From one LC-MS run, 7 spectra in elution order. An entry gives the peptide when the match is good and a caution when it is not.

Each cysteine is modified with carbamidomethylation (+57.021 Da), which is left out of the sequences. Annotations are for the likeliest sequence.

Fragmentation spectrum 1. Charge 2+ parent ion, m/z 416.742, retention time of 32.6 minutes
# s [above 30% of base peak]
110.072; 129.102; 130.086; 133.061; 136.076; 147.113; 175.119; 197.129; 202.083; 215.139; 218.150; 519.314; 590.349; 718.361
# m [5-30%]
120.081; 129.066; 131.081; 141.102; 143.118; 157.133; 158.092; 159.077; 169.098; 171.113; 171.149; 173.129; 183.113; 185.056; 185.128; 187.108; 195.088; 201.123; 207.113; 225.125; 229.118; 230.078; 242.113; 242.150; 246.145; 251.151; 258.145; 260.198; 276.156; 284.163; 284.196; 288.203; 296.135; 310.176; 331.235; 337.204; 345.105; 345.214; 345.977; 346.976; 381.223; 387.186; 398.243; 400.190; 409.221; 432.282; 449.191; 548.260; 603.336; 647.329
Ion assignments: 147.11 -> y1; 218.15 -> y2; 331.24 -> y3; 432.28 -> y4; 519.31 -> y5; 590.35 -> y6; 129.10 -> y1-H2O; 130.09 -> y1-NH3; 201.12 -> y2-NH3; 225.13 -> b2-H2O; 215.14 -> a2
First choice: EIASTLAK (0.98)
Species: Solanum lycopersicum

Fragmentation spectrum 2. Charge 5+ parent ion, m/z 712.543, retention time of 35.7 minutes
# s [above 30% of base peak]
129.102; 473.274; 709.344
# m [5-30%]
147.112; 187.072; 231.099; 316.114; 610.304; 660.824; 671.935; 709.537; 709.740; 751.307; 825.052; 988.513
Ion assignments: 147.11 -> y1; 473.27 -> y4; 988.51 -> y8; 187.07 -> b2; 316.11 -> b3; 129.10 -> y1-H2O
First choice: GEEVKETNETKEEEKPDQEIEVEEEKPQTK (0.60)

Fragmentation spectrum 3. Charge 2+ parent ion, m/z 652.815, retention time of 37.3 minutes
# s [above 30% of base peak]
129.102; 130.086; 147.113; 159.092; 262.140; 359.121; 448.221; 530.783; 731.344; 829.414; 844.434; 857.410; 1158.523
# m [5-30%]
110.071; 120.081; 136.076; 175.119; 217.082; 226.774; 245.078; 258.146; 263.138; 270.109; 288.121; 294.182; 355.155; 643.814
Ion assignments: 147.11 -> y1; 262.14 -> y2; 448.22 -> y3; 530.78 -> y9 2+; 245.08 -> b2; 857.41 -> b8; 1158.52 -> b10; 129.10 -> y1-H2O; 130.09 -> y1-NH3; 829.41 -> y7-H2O; 217.08 -> a2; 643.81 -> precursor-H2O 2+; 159.09 -> imm(W)
First choice: EDGRGQTIWDK (0.85)
Species: Solanum lycopersicum

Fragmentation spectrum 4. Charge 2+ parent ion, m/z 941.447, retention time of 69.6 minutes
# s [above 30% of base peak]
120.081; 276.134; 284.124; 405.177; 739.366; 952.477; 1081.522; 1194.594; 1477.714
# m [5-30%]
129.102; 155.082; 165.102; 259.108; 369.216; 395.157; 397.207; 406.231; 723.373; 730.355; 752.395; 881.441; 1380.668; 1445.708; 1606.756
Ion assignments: no ion series assigned
First choice: no peptide assigned

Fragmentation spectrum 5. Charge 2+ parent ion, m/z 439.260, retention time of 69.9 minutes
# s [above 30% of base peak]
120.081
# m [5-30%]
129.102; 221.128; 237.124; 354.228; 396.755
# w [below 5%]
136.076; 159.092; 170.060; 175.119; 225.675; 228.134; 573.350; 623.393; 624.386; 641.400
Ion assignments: 237.12 -> y2; 641.40 -> b6; 623.39 -> b6-H2O; 228.13 -> internal NI; 120.08 -> imm(F)
First choice: KNILATFA (0.35)

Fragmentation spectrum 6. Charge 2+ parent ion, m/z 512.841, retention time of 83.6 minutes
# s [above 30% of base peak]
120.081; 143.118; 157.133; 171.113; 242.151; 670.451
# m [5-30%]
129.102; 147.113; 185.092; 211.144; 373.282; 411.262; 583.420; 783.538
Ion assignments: 147.11 -> y1; 373.28 -> y3; 583.42 -> y5; 670.45 -> y6; 783.54 -> y7; 171.11 -> b2; 242.15 -> b3; 129.10 -> y1-H2O; 143.12 -> a2; 185.09 -> internal SP; 211.14 -> internal PI; 411.26 -> internal LSPI
First choice: GLALSPILLK (0.90)
Species: Solanum lycopersicum

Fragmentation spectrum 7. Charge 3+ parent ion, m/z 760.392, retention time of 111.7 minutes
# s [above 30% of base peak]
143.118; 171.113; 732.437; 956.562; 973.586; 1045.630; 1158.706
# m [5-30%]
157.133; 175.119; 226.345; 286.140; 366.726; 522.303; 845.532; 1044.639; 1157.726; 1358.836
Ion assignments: no ion series assigned
First choice: unassigned

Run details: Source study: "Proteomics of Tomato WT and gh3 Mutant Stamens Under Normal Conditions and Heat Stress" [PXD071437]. organism=Solanum lycopersicum. Stamens ground, lysed in SDT buffer, FASP tryptic digestion, nano-UPLC coupled to Q Exactive Plus orbitrap mass spectrometer. Proteins were cut into peptides with trypsin.